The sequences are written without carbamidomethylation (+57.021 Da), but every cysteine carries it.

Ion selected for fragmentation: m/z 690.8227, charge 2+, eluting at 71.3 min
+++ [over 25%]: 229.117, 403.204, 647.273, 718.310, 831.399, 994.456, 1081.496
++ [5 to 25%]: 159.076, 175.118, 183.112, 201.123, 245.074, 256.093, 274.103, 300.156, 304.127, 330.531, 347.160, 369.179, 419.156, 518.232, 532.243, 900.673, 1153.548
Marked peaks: y1 +R at 175.118; y3 +NN at 403.204; y4 +D at 518.232; y5 +E at 647.273; y6 +A at 718.310; y7 +I at 831.399; y8 +Y at 994.456; y9 +S at 1081.496; b2 +LD at 229.117; b3 +A at 300.156; b4-H2O at 369.179; b5-H2O at 532.243; a2 at 201.123; int(AS) at 159.076; int(DAS-H2O) at 256.093; int(DAS) at 274.103
Proposed peptide: LDASYIAEDNNR
Confidence in the match: 99%
PTMs: none; Chemical formula: C57H89N17O23; Monoisotopic mass: 1379.6317 Da; Error: -0.6 ppm; Measured neutral mass: 1379.631 Da; Order not fixed by the main ion series: L1-D2

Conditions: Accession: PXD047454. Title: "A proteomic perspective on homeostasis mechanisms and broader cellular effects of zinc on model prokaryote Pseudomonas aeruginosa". organism=Pseudomonas aeruginosa PAO1. The proteins underwent trypsin digestion. Tandem mass spectra were obtained on Q Exactive.